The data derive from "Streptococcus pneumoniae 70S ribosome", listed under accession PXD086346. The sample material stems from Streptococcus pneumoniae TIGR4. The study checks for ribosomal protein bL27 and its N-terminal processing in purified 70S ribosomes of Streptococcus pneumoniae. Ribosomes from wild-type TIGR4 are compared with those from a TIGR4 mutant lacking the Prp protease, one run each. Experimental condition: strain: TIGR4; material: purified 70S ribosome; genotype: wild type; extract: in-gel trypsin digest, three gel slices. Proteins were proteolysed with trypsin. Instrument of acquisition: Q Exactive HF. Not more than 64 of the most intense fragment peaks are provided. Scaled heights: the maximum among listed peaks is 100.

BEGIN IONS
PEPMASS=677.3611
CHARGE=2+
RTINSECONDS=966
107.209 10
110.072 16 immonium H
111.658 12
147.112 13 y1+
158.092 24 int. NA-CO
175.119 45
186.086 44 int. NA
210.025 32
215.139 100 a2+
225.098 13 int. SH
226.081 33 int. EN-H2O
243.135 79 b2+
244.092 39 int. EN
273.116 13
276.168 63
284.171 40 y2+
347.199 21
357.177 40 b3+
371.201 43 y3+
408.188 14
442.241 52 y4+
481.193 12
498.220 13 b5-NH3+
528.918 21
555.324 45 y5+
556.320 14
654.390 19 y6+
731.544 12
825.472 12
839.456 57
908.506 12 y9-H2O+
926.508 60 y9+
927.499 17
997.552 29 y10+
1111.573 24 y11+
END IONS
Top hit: IENASGQVIASHK
ID confidence: 0.99
Mods: none | Chemical formula: C57H96N18O20 | Precursor error: +2.1 ppm | Cleavages seen: 9 of 12 | Source protein: Penicillin-binding protein 2a (pbp2a, Q8DNB6) | Location: 537-549 | Species: Streptococcus pneumoniae | Order taken from the database: I1-E2, S5-Q7